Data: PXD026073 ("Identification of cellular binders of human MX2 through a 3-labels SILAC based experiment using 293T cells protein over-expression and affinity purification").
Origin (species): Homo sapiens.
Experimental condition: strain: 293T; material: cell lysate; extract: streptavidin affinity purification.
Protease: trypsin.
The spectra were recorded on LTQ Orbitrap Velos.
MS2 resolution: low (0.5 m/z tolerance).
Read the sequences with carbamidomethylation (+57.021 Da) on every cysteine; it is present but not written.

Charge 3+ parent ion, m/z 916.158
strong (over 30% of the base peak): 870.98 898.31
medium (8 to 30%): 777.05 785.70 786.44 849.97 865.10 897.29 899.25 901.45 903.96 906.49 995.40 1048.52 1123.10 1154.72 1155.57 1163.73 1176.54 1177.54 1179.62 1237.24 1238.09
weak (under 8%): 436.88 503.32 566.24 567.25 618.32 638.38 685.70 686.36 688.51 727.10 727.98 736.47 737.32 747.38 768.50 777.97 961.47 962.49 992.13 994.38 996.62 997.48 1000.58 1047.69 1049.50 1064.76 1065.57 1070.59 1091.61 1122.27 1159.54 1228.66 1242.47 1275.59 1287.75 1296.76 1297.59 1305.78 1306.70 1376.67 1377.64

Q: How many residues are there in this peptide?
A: Number of residues: 23.

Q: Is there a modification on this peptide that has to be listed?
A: Yes, record a heavy SILAC label on K1, a heavy SILAC label on K21 and a heavy SILAC label on K23.

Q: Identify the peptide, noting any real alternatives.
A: K[Label:13C(6)15N(2)]HFGEFFNLNQTVQSTIEDIK[Label:13C(6)15N(2)]VK[Label:13C(6)15N(2)]
ID confidence: 0.99

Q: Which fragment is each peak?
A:
y22+++: 870.98
y21++: 1237.24
y10: 1176.54
b14++: 849.97
b13-H2O++: 777.05
y9: 1048.52
y20-H2O++: 1154.72
b7: 901.45
y20++: 1163.73
b13++: 785.70
y10 13C: 1177.54
y9 13C: 1049.50
y8: 961.47
y6: 747.38
y10-NH3: 1159.54
y18++: 1070.59
y22++: 1305.78
y11: 1275.59
b17++: 1000.58
y4: 503.32
y12: 1376.67
y5: 618.32
y8 13C: 962.49
b10: 1242.47
b11++: 685.70
y12 13C: 1377.64
y11++: 638.38